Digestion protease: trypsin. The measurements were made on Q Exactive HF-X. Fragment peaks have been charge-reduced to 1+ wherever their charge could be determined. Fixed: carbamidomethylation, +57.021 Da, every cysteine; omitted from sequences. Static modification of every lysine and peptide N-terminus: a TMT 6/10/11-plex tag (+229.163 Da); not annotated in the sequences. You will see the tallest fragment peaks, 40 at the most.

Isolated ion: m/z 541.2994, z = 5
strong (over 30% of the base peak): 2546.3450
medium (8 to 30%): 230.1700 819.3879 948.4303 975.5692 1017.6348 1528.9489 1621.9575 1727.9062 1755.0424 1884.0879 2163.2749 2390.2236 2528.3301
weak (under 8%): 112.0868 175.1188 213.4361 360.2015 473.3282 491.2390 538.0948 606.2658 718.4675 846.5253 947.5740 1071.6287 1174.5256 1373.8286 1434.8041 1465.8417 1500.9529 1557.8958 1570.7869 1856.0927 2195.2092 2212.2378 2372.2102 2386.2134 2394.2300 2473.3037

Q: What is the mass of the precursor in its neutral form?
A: 2701.461 Da, found by subtracting 1.00728 from the m/z and multiplying the difference by 5.

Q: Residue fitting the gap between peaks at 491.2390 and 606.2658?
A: They sit 115.0268 apart, and that matches aspartate (D) (residue mass 115.0269).

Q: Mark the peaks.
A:
imm(R-NH3): 112.0868
y1: 175.1188
whole tag: 230.1700
y3: 360.2015
y4: 491.2390
y5: 606.2658
b2: 718.4675
y7: 819.3879
b3: 846.5253
a4: 947.5740
y8: 948.4303
b4: 975.5692
y10: 1174.5256
a7: 1500.9529
b7: 1528.9489
y13: 1727.9062
b9: 1755.0424
a10: 1856.0927
b10: 1884.0879
b13-NH3: 2195.2092
b13: 2212.2378

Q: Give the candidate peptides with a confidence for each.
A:
1. MKQEPVKPEEGRDMANR | 99%

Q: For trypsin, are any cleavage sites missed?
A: Yes, 2: after K2 and R12.

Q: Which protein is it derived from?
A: Transforming protein RhoA (RHOA, P61586), residues 134 to 150.